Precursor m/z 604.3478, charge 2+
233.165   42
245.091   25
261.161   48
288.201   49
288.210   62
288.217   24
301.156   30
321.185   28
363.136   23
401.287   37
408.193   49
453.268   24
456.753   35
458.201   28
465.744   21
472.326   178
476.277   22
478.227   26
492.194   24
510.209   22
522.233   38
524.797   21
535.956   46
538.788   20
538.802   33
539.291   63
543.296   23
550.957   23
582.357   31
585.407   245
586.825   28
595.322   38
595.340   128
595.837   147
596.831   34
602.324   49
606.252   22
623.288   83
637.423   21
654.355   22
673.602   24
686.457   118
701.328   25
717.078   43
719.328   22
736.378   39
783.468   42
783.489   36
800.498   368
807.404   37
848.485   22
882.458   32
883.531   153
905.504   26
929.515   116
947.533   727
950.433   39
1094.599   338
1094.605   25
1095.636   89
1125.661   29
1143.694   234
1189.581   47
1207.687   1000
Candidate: LFM[Oxidation]NTIAILR (99%)
Mods: oxidation on M3 | Theoretical neutral mass: 1206.6795 Da | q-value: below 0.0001 | Neutral mass: 1206.681 Da | Stretches of unproven order: L9-R10
Fragment assignments:
1207.687 parent
947.533 y8
800.498 y7
585.407 y5
472.326 y4
883.531 y8-CH4SO
595.837 parent-NH3++
595.340 parent-H2O++
686.457 y6
929.515 y8-H2O
623.288 b5
539.291 y9-NH3++
408.193 b3
288.201 y2
261.161 b2
233.165 a2
783.468 y7-NH3
736.378 b6
522.233 b4
401.287 y3
807.404 b7
538.802 y9-H2O++
1094.605 y9
363.136 internal M[Oxidation]NT
606.252 b5-NH3

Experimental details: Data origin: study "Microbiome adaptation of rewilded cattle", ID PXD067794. Taxonomy: Bos taurus. The sample was digested using trypsin. Recorded on timsTOF Pro.